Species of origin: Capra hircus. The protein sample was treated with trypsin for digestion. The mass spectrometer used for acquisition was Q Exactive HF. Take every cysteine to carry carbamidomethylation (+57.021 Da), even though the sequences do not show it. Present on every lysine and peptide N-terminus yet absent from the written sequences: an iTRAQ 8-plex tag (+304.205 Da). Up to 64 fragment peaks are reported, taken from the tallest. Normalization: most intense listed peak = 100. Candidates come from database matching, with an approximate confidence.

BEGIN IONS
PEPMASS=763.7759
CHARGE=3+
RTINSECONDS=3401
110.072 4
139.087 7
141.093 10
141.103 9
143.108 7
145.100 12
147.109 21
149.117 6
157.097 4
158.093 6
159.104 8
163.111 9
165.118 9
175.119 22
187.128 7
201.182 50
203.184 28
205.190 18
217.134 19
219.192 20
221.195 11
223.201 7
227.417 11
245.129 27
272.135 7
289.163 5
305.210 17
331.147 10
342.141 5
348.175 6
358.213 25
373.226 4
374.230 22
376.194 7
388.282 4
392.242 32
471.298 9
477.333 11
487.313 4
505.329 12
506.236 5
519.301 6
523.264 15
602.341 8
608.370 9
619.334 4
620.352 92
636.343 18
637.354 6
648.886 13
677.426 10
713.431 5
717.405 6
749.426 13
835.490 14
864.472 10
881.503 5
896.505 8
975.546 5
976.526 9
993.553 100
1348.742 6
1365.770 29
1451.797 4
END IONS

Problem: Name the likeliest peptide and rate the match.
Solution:
  SLDPFKPFIIFSNR (confident)

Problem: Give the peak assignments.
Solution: y1 = 175.119 | y2 = 289.163 | y3 = 376.194 | y4 = 523.264 | y5 = 636.343 | y6 = 749.426 | y7 = 896.505 | y8 = 993.553 | y9^2 = 713.431 | y11^2 = 835.490 | b1 = 392.242 | b2 = 505.329 | b3 = 620.352 | b4 = 717.405 | b5 = 864.472 | b6^2 = 648.886 | y1-17 = 158.093 | y2-17 = 272.135 | y4-17 = 506.236 | y8-18 = 975.546 | y8-17 = 976.526 | b2-18 = 487.313 | b3-18 = 602.341 | a2 = 477.333 | PF-28 internal = 217.134 | PF internal = 245.129 | PFI internal = 358.213 | PFII internal = 471.298 | PFK internal = 677.426

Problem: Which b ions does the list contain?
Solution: b1, b2, b3, b4, b5 and b6.

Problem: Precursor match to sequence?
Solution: The calculated m/z is 763.7787, so the error is -3.7 ppm.

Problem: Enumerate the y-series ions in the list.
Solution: y1, y2, y3, y4, y5, y6, y7, y8, y9 and y11.